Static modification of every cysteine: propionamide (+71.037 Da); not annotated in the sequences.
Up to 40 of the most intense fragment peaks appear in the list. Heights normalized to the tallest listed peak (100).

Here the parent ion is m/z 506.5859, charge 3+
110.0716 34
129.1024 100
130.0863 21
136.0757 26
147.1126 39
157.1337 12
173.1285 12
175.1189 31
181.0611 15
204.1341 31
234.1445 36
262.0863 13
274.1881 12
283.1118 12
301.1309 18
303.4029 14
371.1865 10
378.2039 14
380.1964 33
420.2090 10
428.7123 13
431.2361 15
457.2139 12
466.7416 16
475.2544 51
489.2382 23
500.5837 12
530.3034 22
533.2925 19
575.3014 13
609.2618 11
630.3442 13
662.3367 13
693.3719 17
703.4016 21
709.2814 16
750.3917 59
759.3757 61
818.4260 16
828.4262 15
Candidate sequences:
1. TKRDEEPESIEGK: very likely
Modifications: none; Error: -0.7 ppm; Bond coverage: 5 of 12; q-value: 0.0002; Species: Homo sapiens
Ion assignments: 129.1024 [y1-H2O], 130.0863 [y1-NH3], 147.1126 [y1], 204.1341 [y2], 380.1964 [y7(2+)], 428.7123 [b7(2+)], 500.5837 [precursor-H2O(3+)], 533.2925 [y5], 662.3367 [y6], 759.3757 [precursor(2+)]

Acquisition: The origin of the sample is Homo sapiens. Recorded for this sample: material: anti-Flag immunoprecipitate from whole-cell lysate; extract: Flag affinity pull-down, SDS-PAGE gel bands. Peptides were produced with trypsin as the protease. Acquisition details: instrument Q Exactive HF, fragmentation HCD.